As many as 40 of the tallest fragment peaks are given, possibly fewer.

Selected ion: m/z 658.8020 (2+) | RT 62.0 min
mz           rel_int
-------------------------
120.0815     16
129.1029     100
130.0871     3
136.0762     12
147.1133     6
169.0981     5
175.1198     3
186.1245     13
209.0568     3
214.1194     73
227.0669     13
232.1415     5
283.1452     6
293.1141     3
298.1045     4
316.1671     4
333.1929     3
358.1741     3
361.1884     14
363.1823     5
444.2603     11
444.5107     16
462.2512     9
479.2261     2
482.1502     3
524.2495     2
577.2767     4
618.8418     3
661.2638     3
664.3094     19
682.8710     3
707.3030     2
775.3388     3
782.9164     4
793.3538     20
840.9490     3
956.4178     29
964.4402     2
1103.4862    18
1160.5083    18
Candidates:
#1 (+57.02)-VGFYESDVMGR - probable, 85%
#2 something unlisted - outside chance, 15%
Elemental formula: C57H85N15O19S; Calculated monoisotopic mass: 1315.5867 Da; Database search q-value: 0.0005; Protein match: Alpha-2-macroglobulin (A2M, P01023); Location: 705-715; Species: Homo sapiens
Peak labels:
120.0815 immonium F
129.1029 a1
136.0762 immonium Y
175.1198 y1
186.1245 a2
214.1194 b2
232.1415 y2
293.1141 internal YE
333.1929 a3
361.1884 b3
363.1823 y3
462.2512 y4
524.2495 b4
577.2767 y5
664.3094 y6
775.3388 y7-H2O
793.3538 y7
956.4178 y8
1103.4862 y9
1160.5083 y10

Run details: Sample from Homo sapiens. The sample was digested using trypsin. Run on Q Exactive, fragmented with HCD.